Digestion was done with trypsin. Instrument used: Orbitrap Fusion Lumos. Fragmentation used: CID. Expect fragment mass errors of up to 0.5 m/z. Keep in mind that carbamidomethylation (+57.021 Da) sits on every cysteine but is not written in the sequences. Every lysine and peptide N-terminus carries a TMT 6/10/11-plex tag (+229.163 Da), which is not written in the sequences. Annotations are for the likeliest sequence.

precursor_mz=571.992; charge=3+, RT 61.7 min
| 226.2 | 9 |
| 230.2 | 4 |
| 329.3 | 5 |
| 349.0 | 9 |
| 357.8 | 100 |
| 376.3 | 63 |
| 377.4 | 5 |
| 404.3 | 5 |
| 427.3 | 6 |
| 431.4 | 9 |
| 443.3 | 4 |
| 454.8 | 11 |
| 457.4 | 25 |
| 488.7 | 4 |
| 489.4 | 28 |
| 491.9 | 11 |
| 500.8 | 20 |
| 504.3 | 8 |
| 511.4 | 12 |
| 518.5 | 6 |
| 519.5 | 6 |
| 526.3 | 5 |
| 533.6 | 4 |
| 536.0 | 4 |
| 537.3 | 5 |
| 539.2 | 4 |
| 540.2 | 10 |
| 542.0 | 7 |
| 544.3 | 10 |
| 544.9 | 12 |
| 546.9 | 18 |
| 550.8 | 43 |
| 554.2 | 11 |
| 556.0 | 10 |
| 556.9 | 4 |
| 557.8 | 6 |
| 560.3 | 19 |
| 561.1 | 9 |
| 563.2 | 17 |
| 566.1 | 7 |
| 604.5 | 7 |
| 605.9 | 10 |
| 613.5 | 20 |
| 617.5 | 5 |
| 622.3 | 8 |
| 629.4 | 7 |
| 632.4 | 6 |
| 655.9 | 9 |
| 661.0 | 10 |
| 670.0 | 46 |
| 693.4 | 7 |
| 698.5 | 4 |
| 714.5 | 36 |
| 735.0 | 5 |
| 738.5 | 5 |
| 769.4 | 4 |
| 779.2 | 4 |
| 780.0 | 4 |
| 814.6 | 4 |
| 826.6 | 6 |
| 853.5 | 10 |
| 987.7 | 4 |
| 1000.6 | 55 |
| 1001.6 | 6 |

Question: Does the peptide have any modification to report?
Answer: Yes, the peptide has oxidation on M7.

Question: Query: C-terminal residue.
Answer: K, lysine.

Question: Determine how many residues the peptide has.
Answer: The peptide has 11 residues.

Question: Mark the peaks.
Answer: 376.3 [y1], 489.4 [y2], 617.5 [y3], 714.5 [y4], 357.8 [y4^2], 431.4 [y5^2], 488.7 [y6^2], 629.4 [y9^2], 457.4 [b2], 738.5 [b5], 853.5 [b6], 427.3 [b6^2], 1000.6 [b7], 500.8 [b7^2], 613.5 [b9^2], 670.0 [b10^2], 491.9 [b7-18^2], 661.0 [b10-18^2], 377.4 [y1 iso1], 1001.6 [b7 iso1]

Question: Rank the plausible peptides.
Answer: NIPPSDM[Oxidation]PQIK
How sure: confident, 99%

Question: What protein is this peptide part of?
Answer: Unconventional myosin-Ig (MYO1G, B0I1T2), residues 803 to 813.